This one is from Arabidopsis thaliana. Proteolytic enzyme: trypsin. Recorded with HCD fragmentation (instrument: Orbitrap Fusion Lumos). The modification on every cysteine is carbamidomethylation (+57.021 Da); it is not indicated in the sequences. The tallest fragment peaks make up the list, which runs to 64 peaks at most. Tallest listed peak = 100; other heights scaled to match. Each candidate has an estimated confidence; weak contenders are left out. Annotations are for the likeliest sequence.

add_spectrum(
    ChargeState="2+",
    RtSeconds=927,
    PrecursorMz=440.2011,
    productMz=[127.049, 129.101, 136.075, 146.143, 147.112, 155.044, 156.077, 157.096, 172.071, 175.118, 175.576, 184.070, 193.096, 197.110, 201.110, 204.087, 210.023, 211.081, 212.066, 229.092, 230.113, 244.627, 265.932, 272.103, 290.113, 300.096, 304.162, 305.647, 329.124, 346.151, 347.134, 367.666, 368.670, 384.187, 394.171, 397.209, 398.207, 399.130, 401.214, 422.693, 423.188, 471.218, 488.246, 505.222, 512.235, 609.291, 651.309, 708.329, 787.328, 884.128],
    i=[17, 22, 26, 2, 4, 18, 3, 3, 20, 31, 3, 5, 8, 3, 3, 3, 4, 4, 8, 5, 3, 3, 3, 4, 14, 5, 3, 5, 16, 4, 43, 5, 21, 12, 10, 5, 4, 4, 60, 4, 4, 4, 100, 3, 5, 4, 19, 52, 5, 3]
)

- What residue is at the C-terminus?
  The residue is arginine (R).

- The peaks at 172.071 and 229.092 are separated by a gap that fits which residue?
  Measured gap 57.021 versus residue mass 57.021: a match to glycine (G).

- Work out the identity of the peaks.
  488.25 is y4, 401.21 is y3, 708.33 is y6, 175.12 is y1, 136.08 is imm Y, 172.07 is b2, 651.31 is y5, 155.04 is b2-NH3, 384.19 is y3-NH3, 212.07 is b3-NH3, 229.09 is b3, 211.08 is b3-H2O, 471.22 is y4-NH3, 244.63 is y4²⁺, 304.16 is y2

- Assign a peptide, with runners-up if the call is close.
  1. GNGYSPER, secure, 99%

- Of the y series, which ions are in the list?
  y1, y2, y3, y4, y5 and y6.